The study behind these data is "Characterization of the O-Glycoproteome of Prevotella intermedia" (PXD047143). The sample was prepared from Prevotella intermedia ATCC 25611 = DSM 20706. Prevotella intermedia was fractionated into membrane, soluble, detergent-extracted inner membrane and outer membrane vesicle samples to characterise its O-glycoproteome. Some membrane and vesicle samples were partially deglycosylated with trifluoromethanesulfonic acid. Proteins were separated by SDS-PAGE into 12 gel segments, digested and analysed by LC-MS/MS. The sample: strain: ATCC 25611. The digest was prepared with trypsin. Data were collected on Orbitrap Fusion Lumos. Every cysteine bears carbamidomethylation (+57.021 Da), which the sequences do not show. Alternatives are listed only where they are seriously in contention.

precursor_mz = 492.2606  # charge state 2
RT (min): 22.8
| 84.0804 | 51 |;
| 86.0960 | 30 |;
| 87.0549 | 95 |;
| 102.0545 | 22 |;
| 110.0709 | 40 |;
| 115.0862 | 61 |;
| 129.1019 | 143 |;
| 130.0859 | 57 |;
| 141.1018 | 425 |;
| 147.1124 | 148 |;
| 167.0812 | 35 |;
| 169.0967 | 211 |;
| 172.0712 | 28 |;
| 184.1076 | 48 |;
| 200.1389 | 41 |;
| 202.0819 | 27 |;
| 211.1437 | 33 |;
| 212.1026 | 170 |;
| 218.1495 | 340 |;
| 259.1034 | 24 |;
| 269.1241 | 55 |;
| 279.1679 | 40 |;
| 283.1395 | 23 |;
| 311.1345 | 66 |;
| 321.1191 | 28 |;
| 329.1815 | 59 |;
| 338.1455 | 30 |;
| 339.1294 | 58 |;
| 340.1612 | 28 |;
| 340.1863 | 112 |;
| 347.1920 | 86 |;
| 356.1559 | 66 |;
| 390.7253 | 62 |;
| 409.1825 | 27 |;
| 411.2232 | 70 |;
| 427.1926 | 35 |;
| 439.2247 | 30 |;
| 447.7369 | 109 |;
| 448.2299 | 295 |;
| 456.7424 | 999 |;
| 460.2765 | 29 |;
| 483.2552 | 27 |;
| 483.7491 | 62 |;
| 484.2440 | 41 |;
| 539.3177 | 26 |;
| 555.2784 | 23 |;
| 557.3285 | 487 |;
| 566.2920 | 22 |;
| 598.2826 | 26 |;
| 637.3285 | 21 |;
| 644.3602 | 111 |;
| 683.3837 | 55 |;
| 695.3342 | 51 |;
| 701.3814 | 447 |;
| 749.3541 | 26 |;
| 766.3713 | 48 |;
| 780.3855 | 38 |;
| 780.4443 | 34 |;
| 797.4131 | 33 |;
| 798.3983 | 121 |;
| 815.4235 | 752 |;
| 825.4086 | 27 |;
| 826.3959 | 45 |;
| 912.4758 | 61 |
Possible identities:
1) APNGSPLEAK, 0.99
Chemical formula: C42H70N12O15
Explained intensity: 88%
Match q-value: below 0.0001
Taxon: Prevotella intermedia
Matched peaks: Imm-K-17 = 84.0804, Imm-L/I = 86.0960, Imm-N = 87.0549, Imm-E = 102.0545, y_1-18 = 129.1019, y_1-17 = 130.0859, a_2 = 141.1018, y_1 = 147.1124, b_2 = 169.0967, int(NG) = 172.0712, int(PN-28) = 184.1076, y_2-18 = 200.1389, int(PL) = 211.1437, int(PN) = 212.1026, y_2 = 218.1495, int(NGS) = 259.1034, int(PNG) = 269.1241, y_5^2 = 279.1679, b_3 = 283.1395, y_3-18 = 329.1815, b_4 = 340.1612, int(PLE) = 340.1863, y_3 = 347.1920, int(PNGS) = 356.1559, b_5-18 = 409.1825, int(PLEA) = 411.2232, b_5 = 427.1926, y_9-18^2 = 447.7369, y_9-17^2 = 448.2299, y_9^2 = 456.7424, y_4 = 460.2765, p-18^2 = 483.2552, p-17^2 = 483.7491, y_5-18 = 539.3177, y_5 = 557.3285, int(PNGSPL) = 566.2920, b_7 = 637.3285, y_6 = 644.3602, y_7 = 701.3814, b_8 = 766.3713, y_8-18 = 797.4131, y_8-17 = 798.3983, y_8 = 815.4235, y_9 = 912.4758